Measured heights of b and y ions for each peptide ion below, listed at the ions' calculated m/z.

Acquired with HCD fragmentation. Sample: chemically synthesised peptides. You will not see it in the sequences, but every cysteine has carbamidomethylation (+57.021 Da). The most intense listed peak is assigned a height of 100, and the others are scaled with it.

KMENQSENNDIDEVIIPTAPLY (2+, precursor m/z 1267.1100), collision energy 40
182.081	7	y(1)
260.143	2	b(2)
295.165	30	y(2)
389.185	7	b(3)
392.218	100	y(3)
463.255	21	y(4)
503.228	6	b(4)
631.287	7	b(5)
661.356	23	y(6)
709.796	4	b(12)++
718.319	5	b(6)
774.440	3	y(7)
847.361	9	b(7)
961.404	5	b(8)
1075.447	5	b(9)
1190.474	12	b(10)
1303.558	3	b(11)

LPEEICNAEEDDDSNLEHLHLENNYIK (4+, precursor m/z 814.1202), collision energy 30
147.113	56	y(1)
211.144	14	b(2)
260.197	44	y(2)
326.177	5	y(5)++
423.260	13	y(3)
515.769	7	y(8)++
537.303	8	y(4)
546.286	12	y(13)+++
572.311	12	y(9)++
575.297	8	y(14)+++
613.639	10	y(15)+++
640.841	43	y(10)++
651.346	41	y(5)
690.324	14	y(17)+++
705.362	48	y(11)++
733.338	10	y(18)+++
742.344	11	b(6)
761.904	38	y(12)++
780.389	31	y(6)
818.926	39	y(13)++
856.387	9	b(7)
862.442	93	y(14)++
893.473	45	y(7)
919.955	68	y(15)++
927.424	16	b(8)
977.469	80	y(16)++
1030.532	55	y(8)
1034.982	100	y(17)++
1047.463	10	y(26)+++
1099.503	90	y(18)++
1143.616	37	y(9)
1164.025	48	y(19)++
1199.543	20	y(20)++
1256.565	10	y(21)++
1280.675	20	y(10)
1409.717	10	y(11)

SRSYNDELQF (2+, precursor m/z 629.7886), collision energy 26
166.086	21	y(1)
244.140	2	b(2)
294.145	17	y(2)
362.156	4	b(6)++
407.229	2	y(3)
426.678	12	b(7)++
483.220	13	b(8)++
494.236	2	b(4)
547.249	6	b(9)++
608.279	7	b(5)
723.306	13	b(6)
852.348	100	b(7)
965.432	76	b(8)
1093.491	28	b(9)

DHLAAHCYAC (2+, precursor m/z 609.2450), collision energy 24
179.048	80	y(1)
250.086	45	y(2)
253.093	81	b(2)
323.159	1	b(6)++
366.177	38	b(3)
403.174	22	b(7)++
413.149	10	y(3)
437.214	12	b(4)
483.202	1	y(8)++
484.706	46	b(8)++
508.251	10	b(5)
520.224	100	b(9)++
551.732	19	y(9)++
573.180	12	y(4)
645.310	12	b(6)
710.238	8	y(5)
781.276	9	y(6)
805.341	9	b(7)
852.313	24	y(7)
965.397	26	y(8)
968.404	15	b(8)
1039.441	28	b(9)

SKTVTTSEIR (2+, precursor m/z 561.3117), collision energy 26
175.119	8	y(1)
216.134	69	b(2)
288.203	19	y(2)
317.182	18	b(3)
416.250	17	b(4)
504.278	8	y(4)
517.796	10	y(9)++
605.325	23	y(5)
706.373	48	y(6)
805.441	38	y(7)
906.489	100	y(8)

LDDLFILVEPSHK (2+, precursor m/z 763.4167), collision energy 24
147.113	5	y(1)
229.118	8	b(2)
284.172	4	y(2)
344.145	56	b(3)
371.204	3	y(3)
457.229	27	b(4)
461.771	1	y(8)++
468.257	53	y(4)
535.306	4	y(9)++
591.848	6	y(10)++
597.299	45	y(5)
604.298	50	b(5)
649.361	12	y(11)++
696.367	64	y(6)
706.875	5	y(12)++
717.382	38	b(6)
809.452	100	y(7)
830.466	14	b(7)
922.536	74	y(8)
929.534	8	b(8)
1058.577	5	b(9)
1069.604	47	y(9)
1182.688	3	y(10)
1297.715	3	y(11)
1379.721	2	b(12)
1412.742	1	y(12)

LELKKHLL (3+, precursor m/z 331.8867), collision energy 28
132.102	17	y(1)
243.134	14	b(2)
245.186	20	y(2)
319.721	13	y(5)++
356.218	1	b(3)
375.237	33	b(6)++
376.263	33	y(6)++
382.245	25	y(3)
431.779	100	b(7)++
440.784	30	y(7)++
510.340	23	y(4)
612.408	1	b(5)
638.435	35	y(5)
749.467	9	b(6)
751.519	2	y(6)

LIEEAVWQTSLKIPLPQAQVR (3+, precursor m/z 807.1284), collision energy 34
175.119	38	y(1)
227.175	37	b(2)
349.701	11	y(6)++
356.218	7	b(3)
454.769	4	y(8)++
556.298	8	b(5)
655.366	6	b(6)
698.394	30	y(6)
883.010	14	y(15)++
908.531	100	y(8)
968.062	6	y(17)++
1021.615	22	y(9)
1032.584	10	y(18)++
1097.105	12	y(19)++
1149.710	11	y(10)
1349.826	8	y(12)
1450.874	9	y(13)

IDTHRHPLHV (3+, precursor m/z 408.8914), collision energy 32
118.086	15	y(1)
229.118	12	b(2)
233.145	7	y(4)++
255.145	100	y(2)
301.674	1	y(5)++
312.167	1	b(5)++
368.229	9	y(3)
379.725	2	y(6)++
380.696	8	b(6)++
429.222	17	b(7)++
448.254	12	y(7)++
465.282	20	y(4)
485.764	9	b(8)++
498.778	23	y(8)++
554.294	4	b(9)++
556.291	45	y(9)++
602.341	3	y(5)
623.326	7	b(5)
758.442	4	y(6)
760.385	8	b(6)
857.438	35	b(7)
895.501	1	y(7)
970.522	6	b(8)

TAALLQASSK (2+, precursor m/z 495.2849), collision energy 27
147.113	13	y(1)
173.092	78	b(2)
234.145	5	y(2)
244.129	53	b(3)
317.182	3	y(6)++
321.177	8	y(3)
357.213	14	b(4)
392.214	12	y(4)
409.243	7	y(8)++
520.273	31	y(5)
633.357	75	y(6)
746.441	46	y(7)
817.478	100	y(8)
888.515	9	y(9)